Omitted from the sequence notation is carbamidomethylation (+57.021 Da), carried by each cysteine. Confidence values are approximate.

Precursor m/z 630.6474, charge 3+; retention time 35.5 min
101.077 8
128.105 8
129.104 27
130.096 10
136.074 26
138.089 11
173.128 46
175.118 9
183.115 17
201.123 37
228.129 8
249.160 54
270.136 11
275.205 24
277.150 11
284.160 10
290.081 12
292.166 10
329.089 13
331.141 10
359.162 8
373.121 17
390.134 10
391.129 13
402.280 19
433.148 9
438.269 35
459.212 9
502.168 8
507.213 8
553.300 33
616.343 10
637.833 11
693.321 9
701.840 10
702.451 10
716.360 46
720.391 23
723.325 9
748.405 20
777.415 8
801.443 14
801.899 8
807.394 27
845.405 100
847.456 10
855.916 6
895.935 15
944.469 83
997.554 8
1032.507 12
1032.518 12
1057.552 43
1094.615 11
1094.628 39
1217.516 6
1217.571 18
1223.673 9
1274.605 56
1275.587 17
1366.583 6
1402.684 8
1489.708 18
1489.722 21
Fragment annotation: 275.21 y2 +KK | 438.27 y3 +Y | 553.30 y4 +D | 277.15 y4^2 | 716.36 y5 +Y | 845.41 y6 +E | 944.47 y7 +V | 1057.55 y8 +I | 1217.57 y9 +C | 1274.61 y10 +G | 1402.68 y11 +Q | 701.84 y11^2 | 1489.71 y12 +S | 801.90 y13^2 +L | 895.94 y15^2 +TS | 201.12 b2 +VT | 693.32 y11-17^2 | 183.12 b2-18 | 173.13 a2 | 292.17 internal YK | 331.14 internal GCI | 433.15 internal SQGC | 136.07 Imm-Y
Peptide matches:
#1 VTSLSQGCIVEYDYKK [99%]
PTMs: only the fixed ones | Formula: C83H132N20O28S | Calculated monoisotopic mass: 1888.9241 Da | Mass error: -2.0 ppm | Matched intensity: 54% | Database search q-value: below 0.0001 | Source protein: Beta-microseminoprotein-like (LOC122145958, A0A9Q9YEI3) | Measured neutral mass: 1888.920 Da

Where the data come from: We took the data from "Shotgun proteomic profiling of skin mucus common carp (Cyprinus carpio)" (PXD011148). Sample source (organism): Cyprinus carpio. Sample details: material: skin mucus; treatment: Ichthyophthirius multifiliis exposure by cohabitation; time: 1 day post-exposure; group: exposed 1 day. The protein sample was treated with trypsin for digestion. MS used: TripleTOF 5600.